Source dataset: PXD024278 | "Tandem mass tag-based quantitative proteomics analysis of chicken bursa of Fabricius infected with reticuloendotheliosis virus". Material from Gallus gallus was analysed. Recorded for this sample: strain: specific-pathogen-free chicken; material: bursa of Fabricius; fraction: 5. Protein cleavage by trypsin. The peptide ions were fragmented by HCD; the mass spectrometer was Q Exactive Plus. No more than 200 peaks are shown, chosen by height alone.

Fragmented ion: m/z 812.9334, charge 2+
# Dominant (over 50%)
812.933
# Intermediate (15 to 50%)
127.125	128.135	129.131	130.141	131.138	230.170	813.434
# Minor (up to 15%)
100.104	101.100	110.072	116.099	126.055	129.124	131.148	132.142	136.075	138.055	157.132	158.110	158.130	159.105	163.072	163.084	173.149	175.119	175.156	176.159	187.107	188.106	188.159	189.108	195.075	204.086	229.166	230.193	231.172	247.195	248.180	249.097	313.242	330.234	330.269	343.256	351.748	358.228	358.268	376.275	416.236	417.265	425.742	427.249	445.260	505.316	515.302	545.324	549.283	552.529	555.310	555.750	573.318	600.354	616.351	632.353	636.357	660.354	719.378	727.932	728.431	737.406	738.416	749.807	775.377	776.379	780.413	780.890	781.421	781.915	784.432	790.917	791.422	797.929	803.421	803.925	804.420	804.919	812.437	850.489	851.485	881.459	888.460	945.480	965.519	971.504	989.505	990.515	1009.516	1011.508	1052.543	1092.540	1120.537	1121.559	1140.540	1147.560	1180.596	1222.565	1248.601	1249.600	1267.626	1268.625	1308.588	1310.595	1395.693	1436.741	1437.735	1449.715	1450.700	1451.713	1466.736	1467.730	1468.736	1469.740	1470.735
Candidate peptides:
#1 [TMT6plex]-QSQSDLTMEK[TMT6plex] (99%)
Monoisotopic mass: 1623.8544 Da
Error: -1.3 ppm
Matched intensity: 78%
Backbone bonds with an ion: 9 of 9
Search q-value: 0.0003
Protein match: non-specific serine/threonine protein kinase (TLK2, A0A3Q2TUS7)
Organism: Gallus gallus
Interpreted peaks: reporter at 127.125, reporter at 128.135, reporter at 129.124, reporter at 129.131, reporter at 130.141, reporter at 131.138, reporter at 131.148, reporter M+1 at 132.142, whole tag at 230.170, whole tag M+1 at 231.172, a1 at 330.234, b1 at 358.228, y1 at 376.275, a2 at 417.265, y5^2 at 425.742, b2-H2O at 427.249, b2 at 445.260, y2 at 505.316, a3 at 545.324, b3-H2O at 555.310, b3 at 573.318, a4 at 632.353, y3 at 636.357, b4 at 660.354, y4 at 737.406, y4 M+1 at 738.416, b5 at 775.377, b5 M+1 at 776.379, precursor-H2O^2 at 803.925, precursor-H2O^2 M+1 at 804.420, precursor-H2O^2 M+2 at 804.919, precursor^2 at 812.933, precursor^2 M+1 at 813.434, y5 at 850.489, y5 M+1 at 851.485, b6 at 888.460, y6 at 965.519, b7-H2O at 971.504, b7 at 989.505, b7 M+1 at 990.515, y7 at 1052.543, b8 at 1120.537, y8 at 1180.596, b9 at 1249.600, y9 at 1267.626, y9 M+1 at 1268.625